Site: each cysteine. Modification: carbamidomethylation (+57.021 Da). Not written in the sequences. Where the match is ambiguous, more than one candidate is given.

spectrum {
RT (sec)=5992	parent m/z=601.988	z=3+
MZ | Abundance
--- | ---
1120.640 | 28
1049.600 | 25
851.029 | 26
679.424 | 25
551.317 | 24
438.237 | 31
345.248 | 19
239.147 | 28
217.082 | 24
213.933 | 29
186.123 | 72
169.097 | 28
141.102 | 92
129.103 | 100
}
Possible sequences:
* APSEADLAEIQKLFGKS | 0.90
Share of listed intensity explained: 63%
Stretches of unproven order: A1-P2, S3-L7, E9-Q11, F14-S17
Assignments:
a_2 141.102
b_2 169.097
internal GK 186.123
internal SE 217.082
y_4 438.237
y_5 551.317
y_6 679.424
y_9 1049.600
y_10 1120.640

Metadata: The sample under study is from Microbacterium sp. Sample conditions: strain: Viu2A. Enzyme: trypsin. The instrument in this experiment was Q Exactive HF.